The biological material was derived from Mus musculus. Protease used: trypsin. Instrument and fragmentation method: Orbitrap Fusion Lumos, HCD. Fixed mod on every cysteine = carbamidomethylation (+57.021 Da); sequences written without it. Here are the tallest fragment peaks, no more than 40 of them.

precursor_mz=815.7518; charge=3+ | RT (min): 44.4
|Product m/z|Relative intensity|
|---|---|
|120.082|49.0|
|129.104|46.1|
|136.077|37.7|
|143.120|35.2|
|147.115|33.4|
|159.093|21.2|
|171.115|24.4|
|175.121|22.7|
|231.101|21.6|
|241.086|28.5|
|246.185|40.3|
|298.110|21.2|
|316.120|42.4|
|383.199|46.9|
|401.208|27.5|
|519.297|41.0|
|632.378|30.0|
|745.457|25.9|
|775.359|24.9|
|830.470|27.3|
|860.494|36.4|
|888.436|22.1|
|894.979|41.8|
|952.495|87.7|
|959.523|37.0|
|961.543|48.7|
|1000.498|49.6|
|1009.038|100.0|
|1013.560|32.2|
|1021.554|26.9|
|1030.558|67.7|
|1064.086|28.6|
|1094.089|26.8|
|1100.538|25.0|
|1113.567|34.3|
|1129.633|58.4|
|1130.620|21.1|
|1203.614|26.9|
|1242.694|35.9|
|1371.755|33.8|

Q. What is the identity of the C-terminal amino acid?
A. It is lysine (K).

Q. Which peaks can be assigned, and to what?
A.
147.115 y1
246.185 y2
830.470 y7
959.523 y8
1030.558 y9
1129.633 y10
1242.694 y11
1371.755 y12
894.979 y16^2+
952.495 y17^2+
1009.038 y18^2+
1094.089 y20^2+
316.120 b3
1100.538 b20^2+
129.104 y1-H2O
241.086 b2-H2O
298.110 b3-H2O
231.101 a2
143.120 internal-GI-CO
171.115 internal-GI

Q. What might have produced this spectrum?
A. EEGIIDSSDKEIVAEAERLDVK, 0.99
Probable co-eluting peptide: LSVFHGETEIQNQTDLLSLSGR [z=3] - y1 175.121, y5 519.297, y6 632.378, y8 860.494, y9 961.543, b10 1113.567